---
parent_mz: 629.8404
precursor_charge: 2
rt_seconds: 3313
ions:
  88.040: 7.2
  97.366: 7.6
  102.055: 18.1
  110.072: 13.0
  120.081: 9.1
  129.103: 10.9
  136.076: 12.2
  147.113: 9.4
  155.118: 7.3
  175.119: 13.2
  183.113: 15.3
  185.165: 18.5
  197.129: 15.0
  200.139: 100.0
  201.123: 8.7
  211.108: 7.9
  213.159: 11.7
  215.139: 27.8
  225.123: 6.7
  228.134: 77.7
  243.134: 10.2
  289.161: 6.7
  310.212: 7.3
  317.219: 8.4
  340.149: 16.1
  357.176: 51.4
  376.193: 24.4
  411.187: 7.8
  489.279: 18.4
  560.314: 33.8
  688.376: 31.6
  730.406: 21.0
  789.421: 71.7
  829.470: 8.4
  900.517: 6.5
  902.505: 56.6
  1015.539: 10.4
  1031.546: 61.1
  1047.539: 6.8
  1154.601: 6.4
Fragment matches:
ion	m/z
immonium E	102.055
y1	175.119
internal LS-18	183.113
internal LT-18	197.129
a2	200.139
internal LS	201.123
b2-17	211.108
internal LT	215.139
internal LE-18	225.123
b2	228.134
internal LE	243.134
y3	289.161
b3-17	340.149
b3	357.176
y4	376.193
y5	489.279
y6	560.314
y7	688.376
y8	789.421
y9	902.505
y10	1031.546
Top candidate: NLELTQALSGGR (99%)
PTMs: none | Molecular formula: C52H91N17O19 | Monoisotopic mass: 1257.6677 Da | Precursor mass error: -1.2 ppm | Backbone bonds with an ion: 9 of 11 | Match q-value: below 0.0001 | Protein match: DNA mismatch repair protein MutS (mutS, A1B095) | Species: Paracoccus denitrificans | Measured neutral mass: 1257.666 Da

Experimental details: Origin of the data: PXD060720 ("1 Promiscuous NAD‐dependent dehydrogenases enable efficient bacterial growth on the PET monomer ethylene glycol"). The sample analysed here came from Paracoccus denitrificans SD1. Sample conditions: material: cells. Proteins were proteolysed with trypsin. Peptides were fragmented with HCD and the spectra were recorded on Orbitrap Exploris 480.